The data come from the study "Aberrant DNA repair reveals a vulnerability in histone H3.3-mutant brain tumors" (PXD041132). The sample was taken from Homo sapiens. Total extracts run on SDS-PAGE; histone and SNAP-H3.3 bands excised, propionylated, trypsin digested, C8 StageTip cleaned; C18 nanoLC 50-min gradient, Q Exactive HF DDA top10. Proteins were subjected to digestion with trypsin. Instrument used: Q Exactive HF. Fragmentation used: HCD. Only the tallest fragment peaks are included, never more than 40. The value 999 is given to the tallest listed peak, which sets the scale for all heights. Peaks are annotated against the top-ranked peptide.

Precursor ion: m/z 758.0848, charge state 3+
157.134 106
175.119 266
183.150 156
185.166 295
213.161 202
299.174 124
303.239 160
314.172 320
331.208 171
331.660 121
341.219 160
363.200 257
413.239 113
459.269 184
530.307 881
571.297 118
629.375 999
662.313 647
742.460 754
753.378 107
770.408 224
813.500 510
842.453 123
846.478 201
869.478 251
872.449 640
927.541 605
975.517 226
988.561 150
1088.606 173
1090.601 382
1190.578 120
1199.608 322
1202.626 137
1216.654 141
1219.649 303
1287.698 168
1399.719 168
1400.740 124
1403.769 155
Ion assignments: 175.119 y1+ | 331.208 y3+ | 459.269 y4+ | 530.307 y5+ | 629.375 y6+ | 742.460 y7+ | 813.500 y8+ | 927.541 y9+ | 1090.601 y10+ | 1219.649 y11+ | 1403.769 y12+ | 213.161 b2+ | 341.219 b3+ | 770.408 b7+ | 869.478 b8+ | 1202.626 y11-NH3+ | 753.378 b7-NH3+ | 185.166 a2+ | 299.174 internal QAV | 314.172 internal K[+56.0262]E | 413.239 internal VK[+56.0262]E
Putative IDs:
#1 VLQTEQAVK[+56.0262]EYNALVAQGVR (confidence 90%)
Mods: propionylation on K9
Mass error: +4.5 ppm
Backbone bonds with an ion: 14 of 19
From protein: Mth938 domain-containing protein (AAMDC, Q9H7C9)
Location: 94-113
Taxon: Homo sapiens
Precursor neutral mass: 2271.233 Da
Stretches of unproven order: V1-L2, T4-A7, G18-V19